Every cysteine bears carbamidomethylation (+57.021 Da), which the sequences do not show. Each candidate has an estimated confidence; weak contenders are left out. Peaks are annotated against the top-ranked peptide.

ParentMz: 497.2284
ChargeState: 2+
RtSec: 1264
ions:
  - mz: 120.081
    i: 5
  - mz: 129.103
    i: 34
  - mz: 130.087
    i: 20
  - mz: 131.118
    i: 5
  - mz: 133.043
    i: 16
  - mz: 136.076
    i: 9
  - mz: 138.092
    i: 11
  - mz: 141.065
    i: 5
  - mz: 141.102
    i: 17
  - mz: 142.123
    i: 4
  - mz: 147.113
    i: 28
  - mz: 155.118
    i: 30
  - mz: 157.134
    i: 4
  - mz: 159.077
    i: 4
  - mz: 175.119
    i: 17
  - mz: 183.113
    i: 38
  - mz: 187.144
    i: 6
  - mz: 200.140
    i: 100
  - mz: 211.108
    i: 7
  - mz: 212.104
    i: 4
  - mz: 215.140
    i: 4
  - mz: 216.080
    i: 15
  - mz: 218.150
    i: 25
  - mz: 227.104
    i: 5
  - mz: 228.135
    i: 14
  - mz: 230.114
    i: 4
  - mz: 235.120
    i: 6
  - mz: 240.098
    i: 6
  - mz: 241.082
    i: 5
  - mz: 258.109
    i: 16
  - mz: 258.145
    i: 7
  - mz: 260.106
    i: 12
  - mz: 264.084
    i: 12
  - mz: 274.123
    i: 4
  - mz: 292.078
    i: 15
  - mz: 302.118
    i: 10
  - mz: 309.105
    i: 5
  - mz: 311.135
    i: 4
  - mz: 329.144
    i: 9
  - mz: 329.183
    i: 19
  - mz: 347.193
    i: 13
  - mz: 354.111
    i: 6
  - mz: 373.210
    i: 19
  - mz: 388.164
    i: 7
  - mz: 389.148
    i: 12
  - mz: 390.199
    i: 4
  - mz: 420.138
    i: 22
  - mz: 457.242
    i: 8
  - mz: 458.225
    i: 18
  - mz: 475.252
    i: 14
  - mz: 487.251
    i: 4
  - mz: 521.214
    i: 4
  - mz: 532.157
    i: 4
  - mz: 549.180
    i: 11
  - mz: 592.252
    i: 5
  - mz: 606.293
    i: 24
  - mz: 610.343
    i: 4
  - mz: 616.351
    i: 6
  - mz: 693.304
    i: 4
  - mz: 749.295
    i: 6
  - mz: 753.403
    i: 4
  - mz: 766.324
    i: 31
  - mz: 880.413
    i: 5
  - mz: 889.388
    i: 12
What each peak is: {"147.11": "y(1) +K", "218.15": "y(2) +A", "347.19": "y(3) +E", "475.25": "y(4) +Q", "606.29": "y(5) +M", "766.32": "y(6) +C", "228.14": "b(2) +NL", "388.16": "b(3) +C", "129.10": "y(1)-H2O", "130.09": "y(1)-NH3", "329.18": "y(3)-H2O", "457.24": "y(4)-H2O", "458.23": "y(4)-NH3", "749.30": "y(6)-NH3", "211.11": "b(2)-NH3", "200.14": "a(2)", "230.11": "int QE-CO", "240.10": "int QE-H2O", "258.11": "int QE", "260.11": "int MQ", "264.08": "int CM-CO", "274.12": "int LC", "292.08": "int CM", "311.14": "int QEA-H2O", "329.14": "int QEA", "389.15": "int MQE", "420.14": "int CMQ", "549.18": "int CMQE", "133.04": "immonium C(cam)"}
Putative peptide: NLCMQEAK, 99%
Mods: only the fixed ones
Error: +0.3 ppm
Cleavages seen: 6 of 7
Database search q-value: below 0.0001
Source protein: Lipoprotein (PMI1840, B4EZS8)
Species: Proteus mirabilis
Observed mass: 992.442 Da

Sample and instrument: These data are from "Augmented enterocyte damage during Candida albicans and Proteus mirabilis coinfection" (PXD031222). Organisms in this study: Candida albicans and Proteus mirabilis HI4320. The sample: strain: HI4320; medium: KBM cell culture medium; treatment: none (unconditioned medium); time: 5 h. The digestion used trypsin. MS instrument: Q Exactive HF.